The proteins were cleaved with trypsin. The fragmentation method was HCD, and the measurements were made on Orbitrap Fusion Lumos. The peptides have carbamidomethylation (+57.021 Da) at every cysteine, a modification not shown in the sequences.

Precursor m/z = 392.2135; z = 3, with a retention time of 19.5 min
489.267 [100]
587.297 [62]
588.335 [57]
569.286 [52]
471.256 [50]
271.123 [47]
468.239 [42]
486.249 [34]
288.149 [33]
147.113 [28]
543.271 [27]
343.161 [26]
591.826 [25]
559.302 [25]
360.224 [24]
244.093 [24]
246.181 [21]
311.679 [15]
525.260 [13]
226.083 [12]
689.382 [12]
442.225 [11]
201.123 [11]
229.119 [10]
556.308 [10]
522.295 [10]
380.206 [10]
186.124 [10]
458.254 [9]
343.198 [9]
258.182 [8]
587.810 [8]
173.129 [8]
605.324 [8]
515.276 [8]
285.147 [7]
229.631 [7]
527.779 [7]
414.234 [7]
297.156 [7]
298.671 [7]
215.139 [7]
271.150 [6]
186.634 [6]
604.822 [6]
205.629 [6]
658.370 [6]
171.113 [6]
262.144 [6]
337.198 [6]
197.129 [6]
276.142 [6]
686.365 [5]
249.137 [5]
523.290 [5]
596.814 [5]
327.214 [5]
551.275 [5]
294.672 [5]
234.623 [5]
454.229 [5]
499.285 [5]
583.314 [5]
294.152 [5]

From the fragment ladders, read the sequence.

Precursor (3+) at m/z 392.2135: neutral mass 1173.619 Da.

Reading the y ions from the C-terminus, with water plus a proton (19.018) as the start:
y1 147.113: +128.095 = K
y2 246.181: +99.068 = V
y3 360.224: +114.043 = N
y4 489.267: +129.043 = E
y5 588.335: +99.068 = V
y6 689.382: +101.047 = T
MH+ minus the last y ion: 485.24 = a gap (residues unknown)

b series from the N-terminal end, starting value H+ (1.007):
b2 288.149: +287.142 = perhaps M + R, or T + W (order unknown)
b4 486.249: +198.100 = perhaps P + T (order unknown)
b5 587.297: +101.048 = T
b6 686.365: +99.068 = V

These steps get as far as (287.142 Da)(198.100 Da)TVENVK, leaving the gaps open.

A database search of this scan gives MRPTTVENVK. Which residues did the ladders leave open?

287.142 = MR (calculated 287.142)
198.100 = PT (calculated 198.100)
The whole peptide comes to 1173.618 Da, against 1173.619 measured.

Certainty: 99%
Fragment assignments:
147.113: y_1
246.181: y_2
360.224: y_3
489.267: y_4
588.335: y_5
294.672: y_5^2+
689.382: y_6
522.295: y_9^2+
288.149: b_2
486.249: b_4
587.297: b_5
294.152: b_5^2+
686.365: b_6
343.198: y_3-17
471.256: y_4-18
271.123: b_2-17
468.239: b_4-18
234.623: b_4-18^2+
569.286: b_5-18
285.147: b_5-18^2+
458.254: a_4
559.302: a_5
658.370: a_6
173.129: int(TV-28)
201.123: int(TV)
226.083: int(EN-18)
229.119: int(VE)
244.093: int(EN)
343.161: int(VEN)